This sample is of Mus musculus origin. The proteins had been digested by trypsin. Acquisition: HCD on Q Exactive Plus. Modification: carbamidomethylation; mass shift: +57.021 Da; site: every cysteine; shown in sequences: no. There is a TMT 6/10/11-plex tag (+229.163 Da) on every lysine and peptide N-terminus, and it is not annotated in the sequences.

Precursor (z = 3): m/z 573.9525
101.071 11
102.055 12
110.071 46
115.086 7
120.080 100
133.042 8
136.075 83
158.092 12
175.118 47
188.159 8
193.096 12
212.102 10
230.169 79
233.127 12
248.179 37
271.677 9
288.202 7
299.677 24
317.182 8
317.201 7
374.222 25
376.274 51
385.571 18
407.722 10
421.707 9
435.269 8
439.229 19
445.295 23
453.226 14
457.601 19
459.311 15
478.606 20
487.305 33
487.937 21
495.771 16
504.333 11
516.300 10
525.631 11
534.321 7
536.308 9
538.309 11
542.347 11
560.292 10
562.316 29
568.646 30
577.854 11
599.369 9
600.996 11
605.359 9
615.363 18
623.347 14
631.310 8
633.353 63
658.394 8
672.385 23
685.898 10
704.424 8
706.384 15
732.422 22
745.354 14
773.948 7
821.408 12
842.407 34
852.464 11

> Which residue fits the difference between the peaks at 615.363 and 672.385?
The difference is 57.022, which corresponds to glycine (G), residue mass 57.021.

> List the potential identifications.
SGLQGYDM(+15.99)STFIR - high

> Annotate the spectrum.
120.080 imm. F | 136.075 imm. Y | 230.169 intact tag | 175.118 y1+ | 487.305 b3+ | 374.222 b2+ | 672.385 b5+ | 615.363 b4+ | 706.384 y6-CH4SO+ | 459.311 a3+ | 623.347 y5+ | 821.408 y7-CH4SO+ | 158.092 y1-NH3+ | 101.071 imm. Q | 435.269 y3+ | 288.202 y2+ | 317.201 b1+

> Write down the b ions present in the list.
b1, b2, b3, b4 and b5.

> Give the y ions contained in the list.
y1, y2, y3 and y5.

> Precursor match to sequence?
The calculated m/z is 573.9573, so the error is -8.4 ppm.